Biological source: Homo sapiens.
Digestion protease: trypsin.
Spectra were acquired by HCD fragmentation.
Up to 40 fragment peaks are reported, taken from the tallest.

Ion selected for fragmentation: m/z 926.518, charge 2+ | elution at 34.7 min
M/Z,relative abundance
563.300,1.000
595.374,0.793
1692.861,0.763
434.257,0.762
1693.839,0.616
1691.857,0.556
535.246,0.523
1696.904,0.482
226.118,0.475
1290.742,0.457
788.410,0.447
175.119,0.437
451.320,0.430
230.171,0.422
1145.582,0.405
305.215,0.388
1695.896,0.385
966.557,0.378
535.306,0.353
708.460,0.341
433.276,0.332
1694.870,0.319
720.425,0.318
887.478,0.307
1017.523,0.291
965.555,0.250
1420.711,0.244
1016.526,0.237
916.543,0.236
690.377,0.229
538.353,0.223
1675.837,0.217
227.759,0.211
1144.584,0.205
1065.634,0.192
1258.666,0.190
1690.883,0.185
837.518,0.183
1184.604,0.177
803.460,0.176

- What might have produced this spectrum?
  {"[TMTpro]-EEPQVEQLGSK[TMTpro]": 0.99}

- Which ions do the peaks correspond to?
  305.22 is cleaved tag, 434.26 is b1, 451.32 is y1, 535.31 is a2, 538.35 is y2, 563.30 is b2, 595.37 is y3, 708.46 is y4, 788.41 is b4, 887.48 is b5, 965.56 is y6, 1016.53 is b6, 1017.52 is b6 iso1, 1144.58 is b7

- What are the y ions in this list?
  y1, y2, y3, y4 and y6.

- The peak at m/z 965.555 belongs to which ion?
  That's y6 at m/z 965.555, in other words the last 6 residues (EQLGSK), charge 1+.